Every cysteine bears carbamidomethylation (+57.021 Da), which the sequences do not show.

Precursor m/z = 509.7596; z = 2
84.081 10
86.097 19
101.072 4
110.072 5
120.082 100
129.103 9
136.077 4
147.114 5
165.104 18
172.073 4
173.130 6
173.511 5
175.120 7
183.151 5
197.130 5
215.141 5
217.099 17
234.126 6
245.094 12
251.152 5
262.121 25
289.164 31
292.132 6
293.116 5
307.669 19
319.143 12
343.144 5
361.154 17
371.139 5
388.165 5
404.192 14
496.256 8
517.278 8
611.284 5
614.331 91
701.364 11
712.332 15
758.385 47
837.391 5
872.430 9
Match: ELDELANSK (35%) or anything else (65%)
Precursor neutral mass: 1017.505 Da
Peaks accounted for:
84.081 10 imm. K-NH3
86.097 19 imm. L/I
101.072 4 ?
110.072 5 ?
120.082 100 ?
129.103 9 y1-H2O
136.077 4 ?
147.114 5 y1
165.104 18 ?
172.073 4 ?
173.130 6 ?
173.511 5 ?
175.120 7 ?
183.151 5 ?
197.130 5 ?
215.141 5 a2
217.099 17 ?
234.126 6 ?
245.094 12 ?
251.152 5 ?
262.121 25 ?
289.164 31 ?
292.132 6 ?
293.116 5 ?
307.669 19 ?
319.143 12 ?
343.144 5 ?
361.154 17 ?
371.139 5 ?
388.165 5 ?
404.192 14 ?
496.256 8 ?
517.278 8 ?
611.284 5 ?
614.331 91 ?
701.364 11 ?
712.332 15 ?
758.385 47 ?
837.391 5 ?
872.430 9 y8-NH3

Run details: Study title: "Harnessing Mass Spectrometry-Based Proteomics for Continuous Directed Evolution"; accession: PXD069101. The sample comes from Saccharomyces cerevisiae. Yeast OrthoRep populations carrying the Arabidopsis methionine synthases AtMS1 or AtMS2 were continuously evolved under rising selenomethionine in methionine-free medium. Label-free untargeted proteomics compared evolved with unevolved (starter) populations of each enzyme to assess target enzyme abundance and host methionine metabolic adaptation. Conditions of this sample: method: nano C18 LC, Orbitrap Fusion DDA, label-free. Proteins were cut into peptides with trypsin. The experiment used HCD for fragmentation.